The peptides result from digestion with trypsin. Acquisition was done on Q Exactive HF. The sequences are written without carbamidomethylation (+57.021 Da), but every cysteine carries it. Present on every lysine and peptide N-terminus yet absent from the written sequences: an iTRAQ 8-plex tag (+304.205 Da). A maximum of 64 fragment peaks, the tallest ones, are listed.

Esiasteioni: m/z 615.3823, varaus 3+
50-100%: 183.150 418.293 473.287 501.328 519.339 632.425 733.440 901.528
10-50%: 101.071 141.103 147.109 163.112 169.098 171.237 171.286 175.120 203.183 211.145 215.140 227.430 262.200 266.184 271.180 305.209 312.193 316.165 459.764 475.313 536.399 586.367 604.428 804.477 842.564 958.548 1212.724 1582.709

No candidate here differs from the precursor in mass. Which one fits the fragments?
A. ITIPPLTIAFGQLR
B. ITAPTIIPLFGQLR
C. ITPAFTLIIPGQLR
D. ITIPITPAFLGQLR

D
Totals of matched b and y ions: 7 for A, 5 for B, 4 for C and 11 for D.

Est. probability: 99%
Fragment assignments:
175.120: y1
473.287: y4
586.367: y5
733.440: y6
804.477: y7
901.528: y8
1212.724: y11
418.293: b1
519.339: b2
632.425: b3
842.564: b5
271.180: y2-NH3
501.328: b2-H2O
604.428: a3
141.103: int(PA-CO)
169.098: int(PA)
183.150: int(IP-CO)
211.145: int(IP)
215.140: int(TI)
312.193: int(TIP)
316.165: int(PAF)
101.071: immonium Q